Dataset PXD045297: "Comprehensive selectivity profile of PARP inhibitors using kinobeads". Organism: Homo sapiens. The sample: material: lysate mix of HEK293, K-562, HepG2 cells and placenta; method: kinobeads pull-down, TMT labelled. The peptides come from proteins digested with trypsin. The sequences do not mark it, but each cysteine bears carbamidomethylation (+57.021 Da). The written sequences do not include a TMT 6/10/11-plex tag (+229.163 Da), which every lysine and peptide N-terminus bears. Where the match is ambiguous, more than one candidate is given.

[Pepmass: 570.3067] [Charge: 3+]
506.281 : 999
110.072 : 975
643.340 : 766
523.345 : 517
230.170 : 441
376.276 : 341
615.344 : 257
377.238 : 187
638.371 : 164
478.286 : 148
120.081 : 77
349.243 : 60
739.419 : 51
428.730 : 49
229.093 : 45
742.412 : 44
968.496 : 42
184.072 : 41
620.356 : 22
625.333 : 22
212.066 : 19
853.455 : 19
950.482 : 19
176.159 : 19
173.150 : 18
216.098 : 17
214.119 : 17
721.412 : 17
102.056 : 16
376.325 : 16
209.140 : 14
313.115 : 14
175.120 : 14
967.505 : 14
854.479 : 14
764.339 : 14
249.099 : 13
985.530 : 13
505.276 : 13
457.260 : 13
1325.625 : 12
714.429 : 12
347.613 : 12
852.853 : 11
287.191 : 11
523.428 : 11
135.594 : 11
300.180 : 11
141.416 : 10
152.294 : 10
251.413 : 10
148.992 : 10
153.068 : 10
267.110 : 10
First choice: FEHVNNTDFK (near certain)
PTMs: only the fixed ones; Precursor error: -0.2 ppm; Precursor neutral mass: 1707.898 Da; Residues whose order the peaks leave open: none
Peak assignments:
| m/z | ion |
|---|---|
| 102.056 | E immonium |
| 110.072 | H immonium |
| 120.081 | F immonium |
| 214.119 | int(VN) |
| 216.098 | int(NT) |
| 229.093 | int(NN) |
| 230.170 | whole tag |
| 249.099 | int(EH-H2O) |
| 267.110 | int(EH) |
| 349.243 | a1 |
| 376.276 | y1 |
| 377.238 | b1 |
| 428.730 | b5++ |
| 478.286 | a2 |
| 506.281 | b2 |
| 523.345 | y2 |
| 615.344 | a3 |
| 620.356 | y3-H2O |
| 625.333 | b3-H2O |
| 638.371 | y3 |
| 643.340 | b3 |
| 721.412 | y4-H2O |
| 739.419 | y4 |
| 742.412 | b4 |
| 853.455 | y5 |
| 950.482 | y6-NH3 |
| 967.505 | y6 |